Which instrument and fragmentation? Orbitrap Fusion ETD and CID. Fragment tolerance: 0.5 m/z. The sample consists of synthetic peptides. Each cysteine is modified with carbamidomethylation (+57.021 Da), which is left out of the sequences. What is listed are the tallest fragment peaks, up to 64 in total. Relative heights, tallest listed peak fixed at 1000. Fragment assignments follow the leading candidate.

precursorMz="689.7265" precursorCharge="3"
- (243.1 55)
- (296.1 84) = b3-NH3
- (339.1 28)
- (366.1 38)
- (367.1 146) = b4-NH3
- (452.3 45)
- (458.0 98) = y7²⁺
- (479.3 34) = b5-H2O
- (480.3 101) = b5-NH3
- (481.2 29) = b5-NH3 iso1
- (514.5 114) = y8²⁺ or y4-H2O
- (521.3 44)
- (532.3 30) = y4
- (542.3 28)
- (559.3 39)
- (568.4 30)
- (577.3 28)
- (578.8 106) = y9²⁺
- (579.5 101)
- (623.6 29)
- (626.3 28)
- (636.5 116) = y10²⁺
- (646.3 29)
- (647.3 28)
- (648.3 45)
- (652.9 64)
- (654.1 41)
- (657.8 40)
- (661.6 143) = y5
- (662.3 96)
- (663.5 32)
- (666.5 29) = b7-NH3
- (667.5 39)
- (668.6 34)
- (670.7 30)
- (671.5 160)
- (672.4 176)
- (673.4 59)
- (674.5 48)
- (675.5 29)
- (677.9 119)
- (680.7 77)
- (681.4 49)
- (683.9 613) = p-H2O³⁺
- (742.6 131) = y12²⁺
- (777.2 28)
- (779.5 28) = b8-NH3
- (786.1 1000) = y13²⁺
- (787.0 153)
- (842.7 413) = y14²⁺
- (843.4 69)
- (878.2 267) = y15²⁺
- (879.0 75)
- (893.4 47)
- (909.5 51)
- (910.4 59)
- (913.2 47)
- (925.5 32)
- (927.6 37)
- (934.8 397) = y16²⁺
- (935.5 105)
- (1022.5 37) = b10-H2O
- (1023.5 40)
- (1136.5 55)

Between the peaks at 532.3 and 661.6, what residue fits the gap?
The interval measures 129.3 and matches glutamate (E), residue mass 129.0.

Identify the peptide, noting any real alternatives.
QALAISVLDELPRELFPR - 99%

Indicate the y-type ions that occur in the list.
y4, y5, y7, y9, y10, y12, y13, y14, y15 and y16.

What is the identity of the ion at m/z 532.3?
m/z 532.3 is y4: the last 4 residues (LFPR), charge 1+.

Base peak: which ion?
The signal at m/z 786.1 is annotated y13²⁺: the last 13 residues (SVLDELPRELFPR), charge 2+.